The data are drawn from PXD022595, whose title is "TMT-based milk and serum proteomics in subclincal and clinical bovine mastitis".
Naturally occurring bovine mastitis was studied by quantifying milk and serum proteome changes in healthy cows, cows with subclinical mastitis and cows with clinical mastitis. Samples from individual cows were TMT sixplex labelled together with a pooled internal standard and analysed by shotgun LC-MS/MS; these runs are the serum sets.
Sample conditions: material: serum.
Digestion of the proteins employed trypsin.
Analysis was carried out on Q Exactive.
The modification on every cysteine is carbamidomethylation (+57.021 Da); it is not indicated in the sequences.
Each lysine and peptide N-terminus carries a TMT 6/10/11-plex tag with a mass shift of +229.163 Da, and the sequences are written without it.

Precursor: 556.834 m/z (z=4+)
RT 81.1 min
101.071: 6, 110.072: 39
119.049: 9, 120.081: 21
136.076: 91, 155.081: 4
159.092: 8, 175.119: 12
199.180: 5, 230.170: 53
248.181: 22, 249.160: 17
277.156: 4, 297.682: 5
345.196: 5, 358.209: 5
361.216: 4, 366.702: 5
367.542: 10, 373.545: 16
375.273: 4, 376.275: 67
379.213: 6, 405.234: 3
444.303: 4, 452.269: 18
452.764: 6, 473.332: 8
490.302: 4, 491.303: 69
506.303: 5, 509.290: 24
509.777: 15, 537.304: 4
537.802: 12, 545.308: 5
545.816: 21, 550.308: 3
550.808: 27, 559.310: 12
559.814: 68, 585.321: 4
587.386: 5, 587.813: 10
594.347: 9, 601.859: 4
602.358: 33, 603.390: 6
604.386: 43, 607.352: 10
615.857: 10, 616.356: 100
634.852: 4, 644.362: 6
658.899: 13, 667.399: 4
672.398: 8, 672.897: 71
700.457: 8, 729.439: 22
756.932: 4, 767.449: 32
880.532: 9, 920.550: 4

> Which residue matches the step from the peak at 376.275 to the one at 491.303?
The match is aspartate (D): gap 115.028, residue mass 115.027.

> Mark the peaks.
376.28 is y1 +K, 491.30 is y2 +D, 604.39 is y3 +L, 767.45 is y4 +Y, 880.53 is y5 +I, 345.20 is b1 +D, 452.27 is b4++ +SNK, 509.29 is b5++ +N, 559.81 is b6++ +T, 616.36 is b7++ +L, 672.90 is b8++ +I, 729.44 is b9++ +I, 550.81 is b6-H2O++, 607.35 is b7-H2O++, 249.16 is int(IY-CO), 277.16 is int(IY), 136.08 is imm Y, 230.17 is whole tag

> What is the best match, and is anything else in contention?
1) DSNKNTLIIYLDK - 99%

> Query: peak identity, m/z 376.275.
What appears at m/z 376.275 is y1, namely the last residue (K), charge 1+.

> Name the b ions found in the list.
b1, b4, b5, b6, b7, b8 and b9.

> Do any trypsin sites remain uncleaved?
1 found, after K4.

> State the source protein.
Complement C3 (C3, Q2UVX4), residues 1436 to 1448.